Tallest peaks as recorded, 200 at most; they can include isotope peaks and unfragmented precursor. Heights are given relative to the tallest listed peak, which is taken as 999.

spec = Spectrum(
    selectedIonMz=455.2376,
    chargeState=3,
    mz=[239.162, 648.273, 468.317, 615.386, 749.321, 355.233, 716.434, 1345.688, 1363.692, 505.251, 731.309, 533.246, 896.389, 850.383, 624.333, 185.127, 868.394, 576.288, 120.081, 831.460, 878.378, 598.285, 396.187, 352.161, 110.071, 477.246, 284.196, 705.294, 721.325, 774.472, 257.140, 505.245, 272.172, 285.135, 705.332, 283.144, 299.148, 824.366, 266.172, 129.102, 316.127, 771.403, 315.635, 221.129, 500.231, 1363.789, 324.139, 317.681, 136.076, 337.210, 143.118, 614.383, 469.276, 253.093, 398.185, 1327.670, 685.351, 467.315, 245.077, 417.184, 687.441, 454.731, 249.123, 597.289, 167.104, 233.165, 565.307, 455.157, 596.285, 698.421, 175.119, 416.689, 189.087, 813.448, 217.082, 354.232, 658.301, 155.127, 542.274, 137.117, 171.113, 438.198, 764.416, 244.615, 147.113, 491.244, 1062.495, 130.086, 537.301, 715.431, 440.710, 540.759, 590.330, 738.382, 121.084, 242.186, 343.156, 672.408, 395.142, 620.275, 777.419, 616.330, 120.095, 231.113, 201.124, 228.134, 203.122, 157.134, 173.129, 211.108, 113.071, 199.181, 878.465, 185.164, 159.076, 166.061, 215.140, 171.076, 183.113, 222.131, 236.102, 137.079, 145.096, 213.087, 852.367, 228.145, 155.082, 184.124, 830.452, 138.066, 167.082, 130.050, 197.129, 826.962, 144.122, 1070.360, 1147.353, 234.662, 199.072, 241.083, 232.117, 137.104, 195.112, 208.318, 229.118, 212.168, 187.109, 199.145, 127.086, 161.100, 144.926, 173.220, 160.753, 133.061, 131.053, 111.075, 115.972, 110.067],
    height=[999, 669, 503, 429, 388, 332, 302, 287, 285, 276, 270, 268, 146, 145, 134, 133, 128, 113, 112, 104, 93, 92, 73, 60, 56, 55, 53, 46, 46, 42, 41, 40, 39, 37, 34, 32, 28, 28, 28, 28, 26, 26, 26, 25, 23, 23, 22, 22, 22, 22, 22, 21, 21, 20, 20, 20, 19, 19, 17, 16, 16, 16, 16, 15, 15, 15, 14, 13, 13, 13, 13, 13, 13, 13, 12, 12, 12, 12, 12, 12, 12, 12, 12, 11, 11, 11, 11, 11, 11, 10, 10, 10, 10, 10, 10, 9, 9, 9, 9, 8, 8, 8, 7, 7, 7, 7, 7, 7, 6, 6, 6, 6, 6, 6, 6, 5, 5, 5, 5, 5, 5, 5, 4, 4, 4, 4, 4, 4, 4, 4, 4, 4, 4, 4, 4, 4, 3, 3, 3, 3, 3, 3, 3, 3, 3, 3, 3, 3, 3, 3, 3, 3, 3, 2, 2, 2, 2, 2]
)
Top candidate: NR[Label:13C(6)15N(4)]DHDTFLAVR[Label:13C(6)15N(4)] 0.99
PTMs: a heavy SILAC label on R2 and a heavy SILAC label on R11
Formula: C45[13C]12H90N12[15N]8O18
Calculated monoisotopic mass: 1362.6907 Da
Error: +0.2 ppm
Intensity explained: 61%
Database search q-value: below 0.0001
Organism: Homo sapiens
Interpreted peaks: 110.071 = imm H | 111.075 = imm H isotope | 120.081 = imm F | 121.084 = imm F isotope | 143.118 = AV-CO internal | 144.122 = AV-CO internal isotope | 171.113 = AV internal | 185.127 = y1+ | 189.087 = DT-CO internal | 199.072 = DT-H2O internal | 217.082 = DT internal | 221.129 = TF-CO internal | 222.131 = TF-CO internal isotope | 231.113 = TF-H2O internal | 234.662 = y4++ | 249.123 = TF internal | 253.093 = DH internal | 284.196 = y2+ | 315.635 = b5-H2O++ | 316.127 = b5-NH3++ | 355.233 = y3+ | 396.187 = b3+ | 468.317 = y4+ | 505.245 = b8++ | 505.251 = a4+ | 533.246 = b4+ | 540.759 = b9++ | 542.274 = y9++ | 615.386 = y5+ | 616.330 = y10-H2O++ | 620.275 = a5+ | 648.273 = b5+ | 698.421 = y6-H2O+ | 716.434 = y6+ | 721.325 = a6+ | 731.309 = b6-H2O+ | 749.321 = b6+ | 813.448 = y7-H2O+ | 831.460 = y7+ | 868.394 = a7+ | 878.378 = b7-H2O+ | 896.389 = b7+ | 1062.495 = b9-H2O+ | 1363.692 = prec+

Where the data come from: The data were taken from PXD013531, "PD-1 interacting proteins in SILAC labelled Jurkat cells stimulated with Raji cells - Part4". The sample was obtained from Homo sapiens. Conditions of this sample: strain: Jurkat T cells with heavy-labelled Raji B cells; material: PD-1-OST affinity-purified complexes from cell lysate; extract: Strep-Tactin affinity purification. Proteins were subjected to digestion with trypsin. MS used: Orbitrap Fusion Lumos. Processing: isotope clusters collapsed and converted to charge 1; other peaks left as measured.